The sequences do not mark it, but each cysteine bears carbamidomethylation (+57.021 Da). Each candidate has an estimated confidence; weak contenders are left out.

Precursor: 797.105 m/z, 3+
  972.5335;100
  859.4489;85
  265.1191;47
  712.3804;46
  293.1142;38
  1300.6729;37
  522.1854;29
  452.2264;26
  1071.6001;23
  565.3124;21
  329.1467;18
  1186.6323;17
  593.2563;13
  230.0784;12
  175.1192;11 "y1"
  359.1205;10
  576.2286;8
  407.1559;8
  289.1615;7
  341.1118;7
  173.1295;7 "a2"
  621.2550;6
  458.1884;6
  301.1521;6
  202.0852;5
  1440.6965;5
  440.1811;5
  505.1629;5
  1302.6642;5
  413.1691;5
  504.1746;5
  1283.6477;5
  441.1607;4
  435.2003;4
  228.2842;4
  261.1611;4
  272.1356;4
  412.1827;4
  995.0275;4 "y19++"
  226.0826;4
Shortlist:
1) SISLAAILDSFHGAHSVAVQIPR (about even, 50%)
2) AQERFVQIVEAYNILGKPGTR (less likely, 25%)
3) another sequence or form (less likely, 25%)
More than one peptide fits the precursor and some of the fragments.
Precursor neutral mass: 2388.293 Da
Apparently also in the isolation window: YENDVLFFIYNR [z=2] - y2 289.1615, b2 293.1142, b3 407.1559, y3 452.2264, b4 522.1854, y4 565.3124, b5 621.2550, y5 712.3804, y6 859.4489, y7 972.5335, y8 1071.6001, y9 1186.6323, y10 1300.6729

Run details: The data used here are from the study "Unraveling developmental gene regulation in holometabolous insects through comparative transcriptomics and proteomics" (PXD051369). Sample from Bombyx mori. Sample details: material: whole animal; time: pupa, day 3 post-pupation; stage: pupa. The proteins had been digested by trypsin. Measured on Orbitrap Exploris 480 (HCD).